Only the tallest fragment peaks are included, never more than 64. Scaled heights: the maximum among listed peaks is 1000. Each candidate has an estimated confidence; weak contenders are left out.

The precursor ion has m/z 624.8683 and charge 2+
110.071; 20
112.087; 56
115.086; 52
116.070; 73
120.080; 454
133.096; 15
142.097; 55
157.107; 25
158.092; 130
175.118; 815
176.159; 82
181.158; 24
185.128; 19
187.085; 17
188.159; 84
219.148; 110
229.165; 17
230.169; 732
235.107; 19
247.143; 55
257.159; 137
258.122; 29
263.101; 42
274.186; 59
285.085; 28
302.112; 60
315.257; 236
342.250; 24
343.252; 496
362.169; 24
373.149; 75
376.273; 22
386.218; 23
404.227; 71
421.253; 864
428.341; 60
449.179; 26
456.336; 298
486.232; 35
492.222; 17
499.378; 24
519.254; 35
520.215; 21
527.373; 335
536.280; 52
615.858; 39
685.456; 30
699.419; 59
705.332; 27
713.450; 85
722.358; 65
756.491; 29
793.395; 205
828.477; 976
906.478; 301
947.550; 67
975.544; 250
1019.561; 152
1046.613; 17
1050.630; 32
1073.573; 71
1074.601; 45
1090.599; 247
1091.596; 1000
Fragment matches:
175.118  y1
274.186  y2
421.253  y3
536.280  y4
722.358  y5
793.395  y6
906.478  y7
343.252  b1
456.336  b2
527.373  b3
713.450  b4
828.477  b5
975.544  b6
157.107  y1-H2O
158.092  y1-NH3
257.159  y2-NH3
404.227  y3-NH3
519.254  y4-NH3
705.332  y5-NH3
315.257  a1
428.341  a2
499.378  a3
685.456  a4
947.550  a6
615.858  parent-H2O²⁺
185.128  int IA
219.148  int FV-CO
235.107  int DF-CO
247.143  int FV
258.122  int AW
263.101  int DF
302.112  int WD
362.169  int DFV
373.149  int AWD
449.179  int WDF
486.232  int IAWD
520.215  int AWDF
112.087  imm R-NH3
120.080  imm F
230.169  cleaved tag
Match: [TMT6plex]-LIAWDFVR
Chance of being right: 99%
Could also be: n/a
Modified residues: a TMT 6/10/11-plex tag on the N-terminus
Intensity explained: 77%
Bond coverage: 7 of 7
Species: Nematostella vectensis
Precursor neutral mass: 1247.722 Da
Stretches of unproven order: none

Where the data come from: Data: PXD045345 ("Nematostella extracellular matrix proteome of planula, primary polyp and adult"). The sample analysed here came from Nematostella vectensis. Proteins were digested with trypsin. Run on Q Exactive.